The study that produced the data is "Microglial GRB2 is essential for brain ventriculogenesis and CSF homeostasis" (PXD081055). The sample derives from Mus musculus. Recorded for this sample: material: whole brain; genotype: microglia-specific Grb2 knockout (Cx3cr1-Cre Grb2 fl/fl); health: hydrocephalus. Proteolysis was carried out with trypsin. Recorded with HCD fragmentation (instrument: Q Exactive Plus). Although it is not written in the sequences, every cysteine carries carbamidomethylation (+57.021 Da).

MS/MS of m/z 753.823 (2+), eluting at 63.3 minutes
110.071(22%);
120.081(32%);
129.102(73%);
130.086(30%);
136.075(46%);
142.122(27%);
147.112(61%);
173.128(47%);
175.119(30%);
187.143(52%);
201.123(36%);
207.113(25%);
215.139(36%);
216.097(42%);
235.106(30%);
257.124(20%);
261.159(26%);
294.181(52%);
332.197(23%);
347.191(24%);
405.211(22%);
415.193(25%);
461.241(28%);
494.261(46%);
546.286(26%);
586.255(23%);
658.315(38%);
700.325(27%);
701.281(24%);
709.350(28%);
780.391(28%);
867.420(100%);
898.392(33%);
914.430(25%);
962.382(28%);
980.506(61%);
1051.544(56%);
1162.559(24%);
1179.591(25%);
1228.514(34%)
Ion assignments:
147.112 → y1+
586.255 → y4+
701.281 → y5+
962.382 → y7+
215.139 → b2+
129.102 → y1-H2O+
130.086 → y1-NH3+
898.392 → y7-CH4SO+
1228.514 → y10-CH4SO+
187.143 → a2+
120.081 → immonium F
136.075 → immonium Y
Candidates, best first:
- LTDSQNFDEYM(+15.99)K	very likely
Chemical formula: C64H95N15O25S
Explained intensity: 33%
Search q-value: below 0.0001
Protein: Fatty acid-binding protein, brain (Fabp7, P51880)